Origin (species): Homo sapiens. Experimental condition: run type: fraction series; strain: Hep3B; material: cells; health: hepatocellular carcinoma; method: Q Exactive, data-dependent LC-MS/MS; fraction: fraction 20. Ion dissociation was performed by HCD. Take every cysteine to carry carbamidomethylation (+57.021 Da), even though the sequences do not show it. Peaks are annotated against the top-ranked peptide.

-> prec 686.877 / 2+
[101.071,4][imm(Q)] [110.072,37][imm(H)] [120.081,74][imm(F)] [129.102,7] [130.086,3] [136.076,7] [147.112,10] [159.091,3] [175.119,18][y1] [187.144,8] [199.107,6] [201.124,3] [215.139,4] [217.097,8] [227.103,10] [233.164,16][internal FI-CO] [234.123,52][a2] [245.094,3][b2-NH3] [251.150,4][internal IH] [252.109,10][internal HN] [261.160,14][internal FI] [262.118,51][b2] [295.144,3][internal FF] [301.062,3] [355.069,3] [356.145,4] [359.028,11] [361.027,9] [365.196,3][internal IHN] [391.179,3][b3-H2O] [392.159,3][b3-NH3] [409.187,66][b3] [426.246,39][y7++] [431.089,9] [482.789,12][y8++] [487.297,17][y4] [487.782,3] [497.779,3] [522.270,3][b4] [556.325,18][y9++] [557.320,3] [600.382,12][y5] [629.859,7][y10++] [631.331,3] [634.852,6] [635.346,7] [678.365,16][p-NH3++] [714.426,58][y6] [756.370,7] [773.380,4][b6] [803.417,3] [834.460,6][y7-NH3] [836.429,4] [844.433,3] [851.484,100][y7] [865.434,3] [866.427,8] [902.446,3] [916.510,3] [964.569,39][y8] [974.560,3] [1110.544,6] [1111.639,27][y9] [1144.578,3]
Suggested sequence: NFFIHNLAQLR, high
PTMs: none
Molecular formula: C64H97N19O15
Bond coverage: 8 of 10
Source protein: Phosphatidylinositol 4-phosphate 3-kinase C2 domain-containing subunit alpha (PIK3C2A, O00443)
Neutral mass: 1371.739 Da
Order not fixed by the main ion series: A8-L10